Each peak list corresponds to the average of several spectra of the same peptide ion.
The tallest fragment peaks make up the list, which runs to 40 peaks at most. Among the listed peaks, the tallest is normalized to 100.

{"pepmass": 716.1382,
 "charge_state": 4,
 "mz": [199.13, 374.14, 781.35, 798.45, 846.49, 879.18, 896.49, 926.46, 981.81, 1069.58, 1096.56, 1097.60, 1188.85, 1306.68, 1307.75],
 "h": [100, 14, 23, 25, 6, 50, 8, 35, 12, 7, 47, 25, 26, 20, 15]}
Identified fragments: 798.45 [y7]; 926.46 [y8 +Q]; 1096.56 [y10 +GI]; 1306.68 [y12 +PL]; 981.81 [y18(2+)]; 879.18 [y24(3+)]; 374.14 [b3 +ILF]; 781.35 [y7-NH3]; 846.49 [y16-H2O(2+)]; 199.13 [a2]; 1097.60 [y10 M+1]; 1307.75 [y12 M+1]
Best hit: ILFLNNAIN[+0.9840]HGIFSPLGIQQSHELGK
Probability: 0.30
Other candidates: ILFLN[+0.9840]NAINHGIFSPLGIQQSHELGK (confidence 0.30); ILFLNN[+0.9840]AINHGIFSPLGIQQSHELGK (confidence 0.25)

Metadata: Source species: Escherichia coli. Fragmentation method: HCD. Fragment masses are of low resolution, good to about 0.5 m/z.